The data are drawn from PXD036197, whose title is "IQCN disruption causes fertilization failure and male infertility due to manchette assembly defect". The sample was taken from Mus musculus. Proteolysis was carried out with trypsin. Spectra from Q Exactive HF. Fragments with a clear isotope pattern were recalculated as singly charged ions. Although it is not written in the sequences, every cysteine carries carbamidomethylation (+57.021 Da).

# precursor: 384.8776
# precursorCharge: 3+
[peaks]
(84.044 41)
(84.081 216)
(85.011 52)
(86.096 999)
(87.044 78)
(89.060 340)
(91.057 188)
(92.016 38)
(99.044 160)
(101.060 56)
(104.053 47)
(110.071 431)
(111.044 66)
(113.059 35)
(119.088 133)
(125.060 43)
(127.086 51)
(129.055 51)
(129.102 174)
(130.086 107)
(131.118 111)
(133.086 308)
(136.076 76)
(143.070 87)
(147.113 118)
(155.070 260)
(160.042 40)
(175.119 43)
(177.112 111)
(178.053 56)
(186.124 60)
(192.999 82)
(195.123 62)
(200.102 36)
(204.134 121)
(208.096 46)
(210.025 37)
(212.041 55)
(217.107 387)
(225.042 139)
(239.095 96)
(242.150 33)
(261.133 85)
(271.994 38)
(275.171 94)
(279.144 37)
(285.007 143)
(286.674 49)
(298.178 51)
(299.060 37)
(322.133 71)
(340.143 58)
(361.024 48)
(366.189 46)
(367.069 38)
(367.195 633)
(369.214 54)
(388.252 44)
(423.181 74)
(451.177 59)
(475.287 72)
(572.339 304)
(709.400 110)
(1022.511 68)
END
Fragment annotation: 147.113 y1+ +K, 204.134 y2+ +G, 275.171 y3+ +A, 388.252 y4+ +L, 475.287 y5+ +S, 572.339 y6+ +P, 286.674 y6++, 709.400 y7+ +H, 242.150 b2+ +IQ, 129.102 y1-H2O+, 130.086 y1-NH3+, 186.124 y2-H2O+, 1022.511 y10-NH3+, 298.178 internal-PSL, 340.143 internal-AMH, 369.214 internal-PSLA, 84.044 immonium Q-NH3, 84.081 immonium K-NH3, 86.096 immonium L/I, 104.053 immonium M, 110.071 immonium H
Best candidate: IQAMHPSLAGK (99%)
Precursor mass error: -1.0 ppm
Cleavages seen: 8 of 10
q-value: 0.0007
Protein match: Polyadenylate-binding protein 1 (Pabpc1, P29341)
Organism: Mus musculus
Observed mass: 1151.611 Da
Termini: one end was not made by the enzyme
Order taken from the database: I1-Q2, A3-M4